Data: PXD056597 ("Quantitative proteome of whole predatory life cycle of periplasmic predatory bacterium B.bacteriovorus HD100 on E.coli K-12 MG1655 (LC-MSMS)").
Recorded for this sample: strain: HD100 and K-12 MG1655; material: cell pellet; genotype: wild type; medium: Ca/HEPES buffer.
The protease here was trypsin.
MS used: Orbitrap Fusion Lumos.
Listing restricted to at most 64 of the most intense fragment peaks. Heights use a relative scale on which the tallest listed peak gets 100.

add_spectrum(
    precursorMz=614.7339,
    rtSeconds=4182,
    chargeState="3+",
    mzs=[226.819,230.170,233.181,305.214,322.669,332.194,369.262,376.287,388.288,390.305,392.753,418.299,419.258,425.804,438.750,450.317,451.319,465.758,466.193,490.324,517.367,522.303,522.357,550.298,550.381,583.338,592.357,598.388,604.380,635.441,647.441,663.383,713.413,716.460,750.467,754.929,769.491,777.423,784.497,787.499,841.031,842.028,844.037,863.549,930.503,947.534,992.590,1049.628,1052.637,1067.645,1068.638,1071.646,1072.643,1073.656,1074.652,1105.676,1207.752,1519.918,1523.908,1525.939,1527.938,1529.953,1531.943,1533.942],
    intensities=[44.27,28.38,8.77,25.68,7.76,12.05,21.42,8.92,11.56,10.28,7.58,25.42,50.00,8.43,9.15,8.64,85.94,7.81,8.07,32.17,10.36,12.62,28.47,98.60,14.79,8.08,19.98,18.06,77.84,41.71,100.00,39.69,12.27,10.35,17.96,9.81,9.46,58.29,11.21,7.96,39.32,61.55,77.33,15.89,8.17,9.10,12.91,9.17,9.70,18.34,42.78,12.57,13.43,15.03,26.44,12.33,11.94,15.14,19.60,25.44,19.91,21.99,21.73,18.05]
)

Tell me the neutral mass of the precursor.
With 1.00728 as the proton mass, (m/z − 1.00728) × 3 = 1841.180 Da.

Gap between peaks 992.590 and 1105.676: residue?
Taking the difference yields 113.086, in agreement with leucine or isoleucine (L/I), residue mass 113.084.

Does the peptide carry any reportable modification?
Yes (a TMTpro tag on the N-terminus, a TMTpro tag on K1 and a TMTpro tag on K8).

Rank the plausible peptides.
{"(+304.21)-K(+304.21)IELDLAK(+304.21)": 0.99}

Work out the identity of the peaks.
whole tag 305.214
b(1)^2 369.262
b(2)^2 425.804
y(1) 451.319
b(3)^2 490.324
y(2) 522.357
b(5)^2 604.380
y(3) 635.441
y(4) 750.467
y(5) 863.549
y(6) 992.590
y(7) 1105.676
b(5) 1207.752

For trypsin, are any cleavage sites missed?
1 altogether: after K1.

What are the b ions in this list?
b1, b2, b3 and b5.